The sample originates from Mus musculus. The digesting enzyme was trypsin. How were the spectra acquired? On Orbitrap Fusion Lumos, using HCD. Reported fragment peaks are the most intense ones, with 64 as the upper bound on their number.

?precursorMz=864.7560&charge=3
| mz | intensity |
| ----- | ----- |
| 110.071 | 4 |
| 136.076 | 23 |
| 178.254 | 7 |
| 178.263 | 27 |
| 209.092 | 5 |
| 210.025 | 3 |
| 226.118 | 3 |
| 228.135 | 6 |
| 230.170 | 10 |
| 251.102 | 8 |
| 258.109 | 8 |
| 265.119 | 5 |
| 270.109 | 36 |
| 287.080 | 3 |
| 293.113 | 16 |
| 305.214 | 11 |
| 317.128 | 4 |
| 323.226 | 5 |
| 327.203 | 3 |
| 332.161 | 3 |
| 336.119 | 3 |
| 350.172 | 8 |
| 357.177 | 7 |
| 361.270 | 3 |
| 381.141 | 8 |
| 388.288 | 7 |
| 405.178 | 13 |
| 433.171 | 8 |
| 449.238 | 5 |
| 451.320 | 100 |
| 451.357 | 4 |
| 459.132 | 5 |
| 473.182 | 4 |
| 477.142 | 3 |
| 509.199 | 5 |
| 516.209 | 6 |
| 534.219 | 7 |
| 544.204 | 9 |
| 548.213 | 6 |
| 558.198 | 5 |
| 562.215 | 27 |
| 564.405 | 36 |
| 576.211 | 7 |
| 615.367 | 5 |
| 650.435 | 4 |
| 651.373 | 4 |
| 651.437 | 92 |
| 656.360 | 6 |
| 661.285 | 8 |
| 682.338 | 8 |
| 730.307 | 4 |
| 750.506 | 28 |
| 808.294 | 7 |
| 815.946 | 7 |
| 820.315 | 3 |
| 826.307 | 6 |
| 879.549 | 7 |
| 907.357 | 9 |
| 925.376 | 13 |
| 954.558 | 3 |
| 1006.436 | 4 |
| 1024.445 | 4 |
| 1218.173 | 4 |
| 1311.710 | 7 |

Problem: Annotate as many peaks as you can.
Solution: 136.076 = immonium Y; 228.135 = internal VQ; 251.102 = internal SY; 258.109 = internal QE; 265.119 = internal YE-CO; 270.109 = internal PGD; 293.113 = internal YE; 305.214 = tag ion; 317.128 = internal C(+57.02)GV; 327.203 = internal VVQ; 332.161 = internal VSY-H2O; 336.119 = internal GDY; 350.172 = internal VSY; 357.177 = internal VQE; 433.171 = internal PGDY; 449.238 = internal VSYV; 451.320 = y1; 459.132 = b5-H2O; 477.142 = b5; 548.213 = a6; 558.198 = b6-H2O; 562.215 = internal PGDYE; 564.405 = y2; 576.211 = b6; 651.437 = y3; 656.360 = y9++; 661.285 = internal PGDYEV; 750.506 = y4; 808.294 = b8-H2O; 826.307 = b8; 879.549 = y5; 907.357 = b9-H2O; 925.376 = b9; 1006.436 = b10-H2O; 1024.445 = b10; 1311.710 = y9

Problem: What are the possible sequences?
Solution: DGSC(+57.02)GVSYVVQEPGDYEVSIK(+304.21) (0.99)

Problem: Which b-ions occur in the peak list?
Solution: b5, b6, b8, b9 and b10.

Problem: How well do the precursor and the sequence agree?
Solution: The calculated m/z is 864.7535, so the error is +2.9 ppm.